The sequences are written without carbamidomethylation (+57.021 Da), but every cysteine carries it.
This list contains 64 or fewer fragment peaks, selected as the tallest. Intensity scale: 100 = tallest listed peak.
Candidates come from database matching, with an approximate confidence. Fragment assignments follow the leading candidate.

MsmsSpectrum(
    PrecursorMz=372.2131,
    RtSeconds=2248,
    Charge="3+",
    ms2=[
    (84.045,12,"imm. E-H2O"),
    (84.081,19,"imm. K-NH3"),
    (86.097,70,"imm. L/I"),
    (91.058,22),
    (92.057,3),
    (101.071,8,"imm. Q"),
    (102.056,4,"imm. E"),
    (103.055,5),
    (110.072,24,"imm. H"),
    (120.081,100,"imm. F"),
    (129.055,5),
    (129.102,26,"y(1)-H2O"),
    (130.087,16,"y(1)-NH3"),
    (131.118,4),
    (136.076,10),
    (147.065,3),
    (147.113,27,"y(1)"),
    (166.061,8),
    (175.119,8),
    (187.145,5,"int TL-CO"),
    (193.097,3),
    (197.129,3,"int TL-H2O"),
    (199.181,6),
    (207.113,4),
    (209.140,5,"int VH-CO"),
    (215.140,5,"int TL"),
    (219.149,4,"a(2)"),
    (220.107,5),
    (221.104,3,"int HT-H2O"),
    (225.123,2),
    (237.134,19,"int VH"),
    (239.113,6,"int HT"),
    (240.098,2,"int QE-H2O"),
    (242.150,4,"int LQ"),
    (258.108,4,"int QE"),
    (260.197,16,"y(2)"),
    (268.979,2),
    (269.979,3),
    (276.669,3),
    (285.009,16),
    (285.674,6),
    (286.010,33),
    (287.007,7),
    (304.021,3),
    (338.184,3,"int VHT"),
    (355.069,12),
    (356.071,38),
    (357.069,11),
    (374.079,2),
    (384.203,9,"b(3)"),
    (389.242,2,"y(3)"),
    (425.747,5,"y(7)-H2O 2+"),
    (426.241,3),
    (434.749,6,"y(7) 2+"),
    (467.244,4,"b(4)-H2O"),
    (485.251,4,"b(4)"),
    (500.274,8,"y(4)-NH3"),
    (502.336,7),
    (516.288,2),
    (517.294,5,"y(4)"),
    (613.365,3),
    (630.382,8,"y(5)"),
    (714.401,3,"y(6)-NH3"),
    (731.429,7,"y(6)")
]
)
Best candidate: FVHTLQELK (prob. 99%)
Formula: C52H83N13O14
Monoisotopic mass: 1113.6182 Da
Precursor error: -0.7 ppm
Matched intensity: 65%
Bonds covered: 7 of 8
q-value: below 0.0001
Source protein: Cytoplasmic dynein 1 intermediate chain 2 (DPMN_031507, A0A9D4RI41)
Protein positions: 461-469
Organism: Dreissena polymorpha
Measured neutral mass: 1113.617 Da

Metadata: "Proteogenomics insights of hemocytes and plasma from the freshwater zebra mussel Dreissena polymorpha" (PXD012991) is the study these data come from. Sample species: Dreissena polymorpha. Proteins were digested with trypsin. The instrument was Q Exactive.